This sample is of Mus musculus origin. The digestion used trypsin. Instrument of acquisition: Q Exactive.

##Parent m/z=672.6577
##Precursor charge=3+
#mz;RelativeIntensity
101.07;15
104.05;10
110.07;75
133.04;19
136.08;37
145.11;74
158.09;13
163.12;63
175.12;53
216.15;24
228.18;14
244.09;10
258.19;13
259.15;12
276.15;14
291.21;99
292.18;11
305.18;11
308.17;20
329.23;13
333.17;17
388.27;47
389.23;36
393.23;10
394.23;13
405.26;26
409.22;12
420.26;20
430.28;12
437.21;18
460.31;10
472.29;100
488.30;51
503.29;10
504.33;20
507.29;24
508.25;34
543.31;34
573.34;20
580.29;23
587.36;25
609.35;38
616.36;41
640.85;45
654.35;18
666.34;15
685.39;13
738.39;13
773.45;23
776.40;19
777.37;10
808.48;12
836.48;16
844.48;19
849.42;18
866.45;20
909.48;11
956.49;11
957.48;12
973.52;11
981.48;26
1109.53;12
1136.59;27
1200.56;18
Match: [iTRAQ4plex]-MLVQC[Carbamidomethyl]MQDQEHPSIR
ID confidence: 0.99
Chemical formula: C80[13C]3H138N25[15N]O26S3
Theoretical neutral mass: 2014.9509 Da
Share of listed intensity explained: 41%
Backbone bonds with an ion: 12 of 14
Protein's organism: Mus musculus
Measured neutral mass: 2014.951 Da
Fragment ions: 101.07 = imm Q; 104.05 = imm M; 110.07 = imm H; 133.04 = imm C(cam); 145.11 = tag ion; 158.09 = y1-NH3+; 175.12 = y1+; 276.15 = b1+; 305.18 = y5++; 389.23 = b2+; 460.31 = a3+; 472.29 = y4+; 488.30 = b3+; 609.35 = y5+; 616.36 = b4+; 738.39 = y6+; 776.40 = b5+; 849.42 = y7-NH3+; 866.45 = y7+; 981.48 = y8+; 1109.53 = y9+